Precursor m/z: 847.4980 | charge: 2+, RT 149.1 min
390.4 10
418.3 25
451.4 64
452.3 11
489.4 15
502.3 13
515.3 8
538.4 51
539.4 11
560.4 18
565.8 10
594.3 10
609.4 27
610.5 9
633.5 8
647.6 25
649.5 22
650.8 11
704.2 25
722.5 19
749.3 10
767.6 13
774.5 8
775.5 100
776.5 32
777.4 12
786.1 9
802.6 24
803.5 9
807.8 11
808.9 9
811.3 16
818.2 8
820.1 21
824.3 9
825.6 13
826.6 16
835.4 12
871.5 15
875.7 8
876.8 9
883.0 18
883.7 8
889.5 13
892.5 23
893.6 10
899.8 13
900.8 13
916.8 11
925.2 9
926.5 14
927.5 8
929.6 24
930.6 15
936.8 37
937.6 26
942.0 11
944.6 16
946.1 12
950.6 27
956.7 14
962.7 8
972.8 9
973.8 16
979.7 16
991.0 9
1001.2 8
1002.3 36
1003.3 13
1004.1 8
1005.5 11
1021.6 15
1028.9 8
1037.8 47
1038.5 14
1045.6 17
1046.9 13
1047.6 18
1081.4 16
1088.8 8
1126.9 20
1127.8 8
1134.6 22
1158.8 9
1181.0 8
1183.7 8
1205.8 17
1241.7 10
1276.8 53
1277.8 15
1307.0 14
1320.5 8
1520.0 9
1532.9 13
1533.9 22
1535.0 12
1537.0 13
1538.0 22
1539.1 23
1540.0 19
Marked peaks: 390.4 -> a1, 418.3 -> b1, 489.4 -> b2, 560.4 -> b3, 649.5 -> y5, 774.5 -> a5, 802.6 -> b5, 803.5 -> b5 13C, 892.5 -> y7, 893.6 -> y7 13C, 1021.6 -> y8, 1045.6 -> b7, 1134.6 -> y9, 1205.8 -> y10, 1241.7 -> b9-H2O, 1276.8 -> y11, 1277.8 -> y11 13C, 1520.0 -> b11
Candidates, best first:
#1 [TMTpro]-IAALENELTFLR - 99%
Modifications: a TMTpro tag on the N-terminus | Precursor mass error: +4.7 ppm | Matched intensity: 19% | Bond coverage: 7 of 11 | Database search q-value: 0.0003 | Source protein: Mitochondrial fission regulator 2 (MTFR2, Q6P444) | Residues: 142-153 | Neutral mass: 1692.981 Da

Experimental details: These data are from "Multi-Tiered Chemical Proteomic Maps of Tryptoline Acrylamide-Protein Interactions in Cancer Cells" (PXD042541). Derived from Homo sapiens. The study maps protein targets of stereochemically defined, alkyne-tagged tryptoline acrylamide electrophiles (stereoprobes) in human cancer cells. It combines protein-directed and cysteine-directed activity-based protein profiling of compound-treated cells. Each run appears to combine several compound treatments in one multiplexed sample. Enzyme: trypsin. Precursors were fragmented using CID. The fragment scans are low resolution (about ±0.5 m/z).